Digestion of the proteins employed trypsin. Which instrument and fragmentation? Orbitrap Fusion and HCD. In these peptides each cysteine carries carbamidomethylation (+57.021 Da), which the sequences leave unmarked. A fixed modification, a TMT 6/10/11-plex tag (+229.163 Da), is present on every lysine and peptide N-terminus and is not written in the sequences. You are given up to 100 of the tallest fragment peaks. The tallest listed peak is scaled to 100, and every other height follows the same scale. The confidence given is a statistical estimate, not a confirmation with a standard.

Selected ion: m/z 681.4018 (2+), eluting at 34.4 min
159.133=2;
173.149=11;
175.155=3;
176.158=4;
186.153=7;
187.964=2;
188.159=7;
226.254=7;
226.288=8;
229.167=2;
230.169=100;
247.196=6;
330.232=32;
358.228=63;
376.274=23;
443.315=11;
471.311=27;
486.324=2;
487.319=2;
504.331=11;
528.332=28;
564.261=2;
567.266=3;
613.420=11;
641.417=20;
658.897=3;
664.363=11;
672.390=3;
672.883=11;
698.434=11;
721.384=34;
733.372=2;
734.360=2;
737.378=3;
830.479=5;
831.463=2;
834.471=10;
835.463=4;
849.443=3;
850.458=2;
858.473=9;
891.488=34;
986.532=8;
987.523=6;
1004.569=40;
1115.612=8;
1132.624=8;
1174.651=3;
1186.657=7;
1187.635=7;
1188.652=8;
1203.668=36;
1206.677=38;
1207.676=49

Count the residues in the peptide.
The peptide is 8 residues long.

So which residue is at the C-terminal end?
Lysine, written K.

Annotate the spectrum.
tag ion (230.169), a1 (330.232), b1 (358.228), y1 (376.274), a2 (443.315), b2 (471.311), y2-H2O (486.324), y2 (504.331), b3 (528.332), a4 (613.420), b4 (641.417), y3 (664.363), precursor-H2O^2 (672.390), precursor-NH3^2 (672.883), b5 (698.434), y4 (721.384), y5 (834.471), b6 (858.473), y6 (891.488), b7 (986.532), y7 (1004.569)

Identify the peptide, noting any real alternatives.
1. QLGLGCQK (firm, 99%)

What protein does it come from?
Aminoacylase-1 (ACY1, Q03154), residues 44 to 51.

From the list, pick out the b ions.
b1, b2, b3, b4, b5, b6 and b7.

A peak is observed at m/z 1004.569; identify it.
That peak, m/z 1004.569, is y7: the last 7 residues (LGLGCQK), charge 1+.

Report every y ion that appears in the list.
y1, y2, y3, y4, y5, y6 and y7.